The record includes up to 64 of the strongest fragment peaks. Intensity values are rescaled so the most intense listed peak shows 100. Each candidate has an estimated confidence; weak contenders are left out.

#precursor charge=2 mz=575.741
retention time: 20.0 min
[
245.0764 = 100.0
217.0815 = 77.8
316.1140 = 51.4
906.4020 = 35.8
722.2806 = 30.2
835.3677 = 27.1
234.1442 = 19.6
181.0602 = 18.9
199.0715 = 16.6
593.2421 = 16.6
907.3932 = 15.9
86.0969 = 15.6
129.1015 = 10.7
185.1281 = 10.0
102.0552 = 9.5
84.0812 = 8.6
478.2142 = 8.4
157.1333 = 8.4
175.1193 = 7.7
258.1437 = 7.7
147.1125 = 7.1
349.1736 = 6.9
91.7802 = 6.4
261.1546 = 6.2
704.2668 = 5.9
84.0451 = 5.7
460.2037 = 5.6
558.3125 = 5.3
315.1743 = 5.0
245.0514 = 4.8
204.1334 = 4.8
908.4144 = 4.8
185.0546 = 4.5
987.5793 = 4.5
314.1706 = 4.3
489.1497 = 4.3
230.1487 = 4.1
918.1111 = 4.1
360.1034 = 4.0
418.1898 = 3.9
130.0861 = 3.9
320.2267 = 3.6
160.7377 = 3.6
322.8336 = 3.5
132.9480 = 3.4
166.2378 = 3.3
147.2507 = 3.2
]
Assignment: DEALEDEDSK [very high, 99%]
Elemental formula: C45H71N11O24; Bonds covered: 8 of 9; Protein match: Eukaryotic translation initiation factor 2 subunit 2 (Eif2s2, Q99L45); Location: 143-152; Protein's organism: Mus musculus; Stretches of unproven order: D1-E2
Annotation:
mz,ion
84.05,immonium E-H2O
84.08,immonium K-NH3
86.10,immonium L/I
102.06,immonium E
129.10,y1-H2O
130.09,y1-NH3
147.11,y1
157.13,int(AL-CO)
185.13,int(AL)
217.08,a2
234.14,y2
245.08,b2
314.17,int(EAL)
316.11,b3
349.17,y3
360.10,int(DED)
418.19,y7^2
460.20,y4-H2O
478.21,y4
489.15,int(EDED)
593.24,y5
704.27,y6-H2O
722.28,y6
835.37,y7
906.40,y8

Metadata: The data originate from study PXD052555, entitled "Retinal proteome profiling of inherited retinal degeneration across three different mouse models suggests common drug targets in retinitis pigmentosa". Species: Mus musculus. Sample details: material: retina; genotype: wild type; health: healthy; time: postnatal day 38; setting: dark rearing to postnatal day 28, then cyclic light rearing for 9 days; sex: male. Peptides were generated by digestion with trypsin. Which instrument and fragmentation? Q Exactive and HCD.